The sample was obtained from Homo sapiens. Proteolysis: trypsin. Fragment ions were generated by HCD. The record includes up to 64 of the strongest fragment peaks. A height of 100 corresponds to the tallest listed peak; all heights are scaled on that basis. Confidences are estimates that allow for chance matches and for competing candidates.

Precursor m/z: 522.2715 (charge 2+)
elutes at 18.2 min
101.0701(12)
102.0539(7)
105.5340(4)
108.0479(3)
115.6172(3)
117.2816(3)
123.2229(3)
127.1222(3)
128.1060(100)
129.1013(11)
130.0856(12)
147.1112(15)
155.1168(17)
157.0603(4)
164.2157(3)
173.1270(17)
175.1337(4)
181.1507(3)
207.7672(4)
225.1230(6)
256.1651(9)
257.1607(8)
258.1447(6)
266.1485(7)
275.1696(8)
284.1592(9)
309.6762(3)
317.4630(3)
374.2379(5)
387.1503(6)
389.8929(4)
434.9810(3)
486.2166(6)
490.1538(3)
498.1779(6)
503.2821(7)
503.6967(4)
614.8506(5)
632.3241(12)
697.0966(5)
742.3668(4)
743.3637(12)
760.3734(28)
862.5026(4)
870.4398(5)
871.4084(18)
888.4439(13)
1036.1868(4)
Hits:
1) [+42.0106]-LQQEEVQK - 99%
Modified residues: acetylation on the N-terminus
Precursor error: -1.0 ppm
Share of listed intensity explained: 72%
Bonds covered: 7 of 7
Source protein: Kinectin (KTN1, Q86UP2)
Protein positions: 469-476
Species: Homo sapiens
Neutral mass: 1042.528 Da
Stretches of unproven order: none
Peak identities:
ion	m/z
imm(Q)	101.0701
imm(E)	102.0539
a1	128.1060
y1-H2O	129.1013
y1-NH3	130.0856
y1	147.1112
a2	256.1651
y2-H2O	257.1607
y2-NH3	258.1447
b2-H2O	266.1485
y2	275.1696
b2	284.1592
y3	374.2379
internal-QEE	387.1503
internal-QEEV	486.2166
y4	503.2821
y5	632.3241
y6-H2O	742.3668
y6-NH3	743.3637
y6	760.3734
y7-H2O	870.4398
y7-NH3	871.4084
y7	888.4439